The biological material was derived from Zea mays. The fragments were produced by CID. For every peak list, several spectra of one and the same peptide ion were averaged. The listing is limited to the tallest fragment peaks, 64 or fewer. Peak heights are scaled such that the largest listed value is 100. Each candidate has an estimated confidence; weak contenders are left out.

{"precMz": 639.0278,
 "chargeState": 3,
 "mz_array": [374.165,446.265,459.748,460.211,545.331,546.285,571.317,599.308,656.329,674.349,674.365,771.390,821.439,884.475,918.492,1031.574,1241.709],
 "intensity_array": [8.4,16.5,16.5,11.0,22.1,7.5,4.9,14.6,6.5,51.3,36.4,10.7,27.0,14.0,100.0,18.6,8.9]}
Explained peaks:
m/z 446.265: y4
m/z 545.331: y5 +V
m/z 674.365: y6 +E
m/z 821.439: y7 +F
m/z 918.492: y8 +P
m/z 459.748: y8²⁺
m/z 1031.574: y9 +L
m/z 546.285: b5
m/z 674.349: b6 +Q
m/z 771.390: b7 +P
m/z 884.475: b8 +I
m/z 656.329: b6-H2O
m/z 374.165: int PFE
m/z 460.211: int APYQ
m/z 599.308: int PYQPI
Candidate peptides:
#1 TLAPYQPILPFEVLSAR (99%)
Share of listed intensity explained: 96%; Bonds covered: 9 of 16